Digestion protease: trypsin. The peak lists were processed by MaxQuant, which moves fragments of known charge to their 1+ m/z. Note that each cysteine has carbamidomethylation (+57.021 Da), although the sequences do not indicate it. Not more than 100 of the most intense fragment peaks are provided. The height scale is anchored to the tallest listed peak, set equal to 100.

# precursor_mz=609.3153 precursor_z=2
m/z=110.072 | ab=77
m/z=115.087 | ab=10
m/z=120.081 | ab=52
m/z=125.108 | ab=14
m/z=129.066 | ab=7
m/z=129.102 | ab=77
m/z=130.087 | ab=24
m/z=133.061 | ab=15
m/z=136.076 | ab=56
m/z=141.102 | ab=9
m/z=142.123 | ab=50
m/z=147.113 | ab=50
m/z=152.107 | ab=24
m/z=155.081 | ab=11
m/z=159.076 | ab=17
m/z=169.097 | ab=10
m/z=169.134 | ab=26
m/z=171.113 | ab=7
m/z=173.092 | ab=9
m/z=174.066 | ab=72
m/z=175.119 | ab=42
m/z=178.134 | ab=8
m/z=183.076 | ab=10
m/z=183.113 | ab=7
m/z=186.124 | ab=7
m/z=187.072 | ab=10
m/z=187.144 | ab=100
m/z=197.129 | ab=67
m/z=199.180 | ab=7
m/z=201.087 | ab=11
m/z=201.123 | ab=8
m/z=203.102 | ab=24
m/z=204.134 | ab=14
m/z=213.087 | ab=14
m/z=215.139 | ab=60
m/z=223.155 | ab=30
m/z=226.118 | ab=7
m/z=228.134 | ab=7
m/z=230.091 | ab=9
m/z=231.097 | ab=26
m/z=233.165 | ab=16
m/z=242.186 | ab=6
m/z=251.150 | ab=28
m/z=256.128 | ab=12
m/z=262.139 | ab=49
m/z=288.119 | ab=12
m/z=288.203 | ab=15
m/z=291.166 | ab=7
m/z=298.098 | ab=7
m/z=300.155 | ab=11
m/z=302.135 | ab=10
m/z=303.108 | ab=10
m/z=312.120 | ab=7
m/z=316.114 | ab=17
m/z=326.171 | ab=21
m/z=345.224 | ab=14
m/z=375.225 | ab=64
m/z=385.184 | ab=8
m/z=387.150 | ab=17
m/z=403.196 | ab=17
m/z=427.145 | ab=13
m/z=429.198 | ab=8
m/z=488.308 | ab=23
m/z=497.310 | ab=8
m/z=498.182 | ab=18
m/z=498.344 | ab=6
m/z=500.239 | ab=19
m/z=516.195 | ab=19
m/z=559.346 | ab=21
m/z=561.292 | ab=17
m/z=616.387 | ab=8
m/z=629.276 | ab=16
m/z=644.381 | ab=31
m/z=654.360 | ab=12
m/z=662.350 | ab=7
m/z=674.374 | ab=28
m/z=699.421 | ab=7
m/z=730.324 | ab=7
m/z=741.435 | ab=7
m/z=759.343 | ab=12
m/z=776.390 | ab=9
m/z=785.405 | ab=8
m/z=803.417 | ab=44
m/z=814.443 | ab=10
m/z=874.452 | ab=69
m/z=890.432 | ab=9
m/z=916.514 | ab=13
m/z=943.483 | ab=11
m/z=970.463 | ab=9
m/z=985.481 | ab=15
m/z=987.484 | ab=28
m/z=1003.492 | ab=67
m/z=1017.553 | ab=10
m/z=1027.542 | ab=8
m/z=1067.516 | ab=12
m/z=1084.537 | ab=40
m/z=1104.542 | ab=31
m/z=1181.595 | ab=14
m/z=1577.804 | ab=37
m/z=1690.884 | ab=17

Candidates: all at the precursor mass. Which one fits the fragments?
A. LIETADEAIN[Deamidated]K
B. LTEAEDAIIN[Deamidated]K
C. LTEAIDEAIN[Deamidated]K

B (LTEAEDAIIN[Deamidated]K). b and y ions matched in the spectrum: 4 for A, 12 for B and 8 for C.

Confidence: confident
Fragment ions:
- 129.10: y1-H2O
- 130.09: y1-NH3
- 147.11: y1
- 187.14: a2
- 197.13: b2-H2O
- 215.14: b2
- 262.14: y2
- 300.16: DAI internal
- 302.14: TEA internal
- 316.11: AED internal
- 326.17: b3-H2O
- 375.23: y3
- 387.15: AEDA internal
- 429.20: EDAI internal
- 488.31: y4
- 559.35: y5
- 674.37: y6
- 730.32: b7
- 785.41: y7-H2O
- 803.42: y7
- 874.45: y8
- 985.48: y9-H2O
- 1003.49: y9
- 1104.54: y10